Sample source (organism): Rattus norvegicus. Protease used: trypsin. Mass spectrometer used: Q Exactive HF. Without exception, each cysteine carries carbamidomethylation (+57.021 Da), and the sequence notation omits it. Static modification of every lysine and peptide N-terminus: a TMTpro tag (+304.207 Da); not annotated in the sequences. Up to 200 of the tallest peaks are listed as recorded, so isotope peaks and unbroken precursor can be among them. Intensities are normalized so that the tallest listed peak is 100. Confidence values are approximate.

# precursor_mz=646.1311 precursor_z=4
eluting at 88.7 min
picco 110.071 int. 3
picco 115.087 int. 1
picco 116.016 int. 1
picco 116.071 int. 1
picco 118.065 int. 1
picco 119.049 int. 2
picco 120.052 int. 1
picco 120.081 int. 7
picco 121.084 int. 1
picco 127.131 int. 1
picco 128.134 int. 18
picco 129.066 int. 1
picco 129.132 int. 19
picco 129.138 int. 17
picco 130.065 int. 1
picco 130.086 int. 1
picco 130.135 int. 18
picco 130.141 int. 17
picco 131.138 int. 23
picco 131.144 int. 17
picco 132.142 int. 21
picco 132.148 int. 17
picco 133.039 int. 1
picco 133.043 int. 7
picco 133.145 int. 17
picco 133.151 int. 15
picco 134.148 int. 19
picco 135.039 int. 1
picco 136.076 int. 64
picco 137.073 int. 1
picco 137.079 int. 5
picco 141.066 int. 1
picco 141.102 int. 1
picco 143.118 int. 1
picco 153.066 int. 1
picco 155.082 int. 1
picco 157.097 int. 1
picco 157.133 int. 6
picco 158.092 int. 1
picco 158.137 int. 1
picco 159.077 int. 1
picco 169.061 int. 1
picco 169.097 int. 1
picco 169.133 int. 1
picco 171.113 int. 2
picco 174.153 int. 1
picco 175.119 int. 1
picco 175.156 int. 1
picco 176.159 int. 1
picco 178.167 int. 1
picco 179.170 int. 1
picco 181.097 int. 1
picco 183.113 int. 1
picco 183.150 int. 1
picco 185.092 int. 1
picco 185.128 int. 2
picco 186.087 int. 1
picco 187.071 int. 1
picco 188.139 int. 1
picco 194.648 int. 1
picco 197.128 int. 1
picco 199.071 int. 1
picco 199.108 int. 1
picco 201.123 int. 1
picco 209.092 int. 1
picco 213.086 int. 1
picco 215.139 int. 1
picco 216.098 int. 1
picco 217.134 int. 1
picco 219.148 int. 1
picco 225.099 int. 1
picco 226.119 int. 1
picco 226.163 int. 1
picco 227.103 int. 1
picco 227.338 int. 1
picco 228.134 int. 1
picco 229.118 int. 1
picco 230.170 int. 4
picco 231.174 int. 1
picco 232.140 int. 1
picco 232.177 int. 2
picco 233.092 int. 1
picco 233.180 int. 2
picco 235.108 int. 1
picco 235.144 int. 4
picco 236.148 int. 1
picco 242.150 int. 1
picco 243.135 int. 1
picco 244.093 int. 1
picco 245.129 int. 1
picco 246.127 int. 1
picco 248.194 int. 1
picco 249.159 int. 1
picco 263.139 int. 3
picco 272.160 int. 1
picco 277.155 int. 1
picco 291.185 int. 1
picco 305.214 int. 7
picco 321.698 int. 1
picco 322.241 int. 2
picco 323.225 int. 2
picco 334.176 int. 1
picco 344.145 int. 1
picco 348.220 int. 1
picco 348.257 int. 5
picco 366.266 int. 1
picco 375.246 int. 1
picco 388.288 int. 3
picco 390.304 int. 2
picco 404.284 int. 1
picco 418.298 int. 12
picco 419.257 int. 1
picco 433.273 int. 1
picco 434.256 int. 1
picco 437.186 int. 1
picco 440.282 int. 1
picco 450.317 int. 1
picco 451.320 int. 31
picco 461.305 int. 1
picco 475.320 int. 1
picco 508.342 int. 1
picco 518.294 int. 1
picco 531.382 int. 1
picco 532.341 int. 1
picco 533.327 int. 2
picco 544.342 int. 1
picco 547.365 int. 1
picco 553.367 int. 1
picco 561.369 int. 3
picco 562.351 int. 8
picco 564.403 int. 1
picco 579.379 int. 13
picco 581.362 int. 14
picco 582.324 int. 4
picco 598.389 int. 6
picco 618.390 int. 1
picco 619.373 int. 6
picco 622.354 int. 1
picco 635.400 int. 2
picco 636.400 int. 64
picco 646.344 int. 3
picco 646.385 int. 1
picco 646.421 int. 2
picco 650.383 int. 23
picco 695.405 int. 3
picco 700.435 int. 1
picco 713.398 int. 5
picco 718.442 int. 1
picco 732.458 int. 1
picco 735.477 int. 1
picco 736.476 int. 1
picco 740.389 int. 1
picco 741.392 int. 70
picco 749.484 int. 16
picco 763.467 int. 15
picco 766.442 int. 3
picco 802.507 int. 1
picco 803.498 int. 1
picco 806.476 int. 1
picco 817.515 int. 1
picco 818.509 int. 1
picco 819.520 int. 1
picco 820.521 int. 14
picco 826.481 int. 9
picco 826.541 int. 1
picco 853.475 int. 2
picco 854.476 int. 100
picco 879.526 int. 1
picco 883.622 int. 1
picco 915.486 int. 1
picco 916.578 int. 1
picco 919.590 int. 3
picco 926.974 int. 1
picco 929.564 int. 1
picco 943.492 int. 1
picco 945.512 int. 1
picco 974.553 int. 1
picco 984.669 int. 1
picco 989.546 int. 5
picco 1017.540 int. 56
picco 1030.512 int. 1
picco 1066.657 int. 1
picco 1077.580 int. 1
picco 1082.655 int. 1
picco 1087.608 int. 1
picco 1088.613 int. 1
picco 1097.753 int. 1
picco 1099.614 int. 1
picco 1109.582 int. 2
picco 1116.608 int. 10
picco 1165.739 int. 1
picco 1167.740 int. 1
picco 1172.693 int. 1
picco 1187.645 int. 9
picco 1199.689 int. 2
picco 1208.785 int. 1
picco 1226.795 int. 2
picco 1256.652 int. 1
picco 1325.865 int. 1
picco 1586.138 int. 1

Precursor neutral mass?
It comes to 2580.495 Da, via (m/z − 1.00728) × 4.

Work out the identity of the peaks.
- 120.081: imm(F)
- 121.084: imm(F) 13C
- 127.131: reporter ion
- 128.134: reporter ion
- 129.132: reporter ion
- 129.138: reporter ion
- 130.135: reporter ion
- 130.141: reporter ion
- 131.138: reporter ion
- 131.144: reporter ion
- 132.142: reporter ion
- 132.148: reporter ion
- 133.145: reporter ion
- 133.151: reporter ion
- 134.148: reporter ion
- 136.076: imm(Y)
- 137.079: imm(Y) 13C
- 226.163: y1^2+
- 305.214: whole tag
- 419.257: b1
- 451.320: y1
- 582.324: b2
- 695.405: b3
- 766.442: b4
- 879.526: b5
- 883.622: y2
- 984.669: y3
- 1097.753: y4
- 1109.582: b7
- 1208.785: y5-H2O
- 1226.795: y5
- 1256.652: b8
- 1325.865: y6

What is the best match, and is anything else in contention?
- NYIALDDFVELTKK, very high

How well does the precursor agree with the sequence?
Calculated m/z: 646.1319; error: -1.2 ppm.

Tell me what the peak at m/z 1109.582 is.
Ion: b7. m/z: 1109.582. Corresponds to the first 7 residues (NYIALDD), charge 1+.

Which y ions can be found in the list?
y1, y2, y3, y4, y5 and y6.

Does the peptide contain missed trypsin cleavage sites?
1, C-terminal to K13.